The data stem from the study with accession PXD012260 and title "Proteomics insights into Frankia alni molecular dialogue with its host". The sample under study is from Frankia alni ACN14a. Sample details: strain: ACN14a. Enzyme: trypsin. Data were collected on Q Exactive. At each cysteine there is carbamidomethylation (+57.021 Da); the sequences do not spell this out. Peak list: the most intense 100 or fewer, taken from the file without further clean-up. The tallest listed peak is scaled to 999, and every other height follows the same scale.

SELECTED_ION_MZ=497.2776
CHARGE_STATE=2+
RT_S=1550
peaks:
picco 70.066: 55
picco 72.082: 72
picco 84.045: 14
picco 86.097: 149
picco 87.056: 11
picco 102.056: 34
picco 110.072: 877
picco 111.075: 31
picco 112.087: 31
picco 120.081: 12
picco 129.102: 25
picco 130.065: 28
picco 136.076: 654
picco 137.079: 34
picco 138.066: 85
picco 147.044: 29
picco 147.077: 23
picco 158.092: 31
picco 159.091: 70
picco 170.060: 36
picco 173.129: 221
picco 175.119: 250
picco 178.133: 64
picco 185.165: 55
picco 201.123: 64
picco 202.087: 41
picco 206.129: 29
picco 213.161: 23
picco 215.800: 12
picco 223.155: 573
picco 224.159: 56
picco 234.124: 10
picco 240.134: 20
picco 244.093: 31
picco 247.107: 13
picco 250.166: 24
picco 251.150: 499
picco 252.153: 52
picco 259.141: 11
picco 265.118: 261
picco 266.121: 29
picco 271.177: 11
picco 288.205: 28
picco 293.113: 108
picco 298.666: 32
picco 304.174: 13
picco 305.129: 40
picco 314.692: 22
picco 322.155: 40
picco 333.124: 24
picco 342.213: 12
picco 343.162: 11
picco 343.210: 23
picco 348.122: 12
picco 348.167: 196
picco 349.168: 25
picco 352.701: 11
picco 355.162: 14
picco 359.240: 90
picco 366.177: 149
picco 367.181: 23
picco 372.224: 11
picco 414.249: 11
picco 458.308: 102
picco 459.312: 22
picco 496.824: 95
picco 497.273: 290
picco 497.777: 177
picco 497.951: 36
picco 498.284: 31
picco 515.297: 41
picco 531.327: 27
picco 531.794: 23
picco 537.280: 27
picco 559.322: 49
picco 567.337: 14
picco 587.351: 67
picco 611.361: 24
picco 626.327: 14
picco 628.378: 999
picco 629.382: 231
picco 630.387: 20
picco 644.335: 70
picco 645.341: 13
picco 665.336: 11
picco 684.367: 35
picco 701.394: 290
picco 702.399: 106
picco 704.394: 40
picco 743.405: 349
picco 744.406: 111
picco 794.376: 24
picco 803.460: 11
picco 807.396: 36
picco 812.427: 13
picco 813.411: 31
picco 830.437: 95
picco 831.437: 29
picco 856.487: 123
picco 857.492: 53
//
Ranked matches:
1) HLDPAALTR (99%)
PTMs: none; Theoretical neutral mass: 992.5403 Da; Precursor error: +0.3 ppm; Species: Frankia alni; Precursor neutral mass: 992.541 Da
Peak labels: 175.119: y1 +R, 531.327: y5, 628.378: y6 +P, 314.692: y6^2, 743.405: y7 +D, 856.487: y8 +L, 251.150: b2 +HL, 366.177: b3 +D, 158.092: y1-NH3, 259.141: y2-NH3, 372.224: y3-NH3, 348.167: b3-H2O, 223.155: a2, 240.134: internal PAA, 355.162: internal DPAA, 70.066: Imm-P, 86.097: Imm-L/I, 110.072: Imm-H, 112.087: Imm-R-NH3, 111.075: Imm-H M+1, 224.159: a2 M+1, 252.153: b2 M+1, 349.168: b3-H2O M+1, 367.181: b3 M+1, 629.382: y6 M+1, 630.387: y6 M+2, 744.406: y7 M+1, 857.492: y8 M+1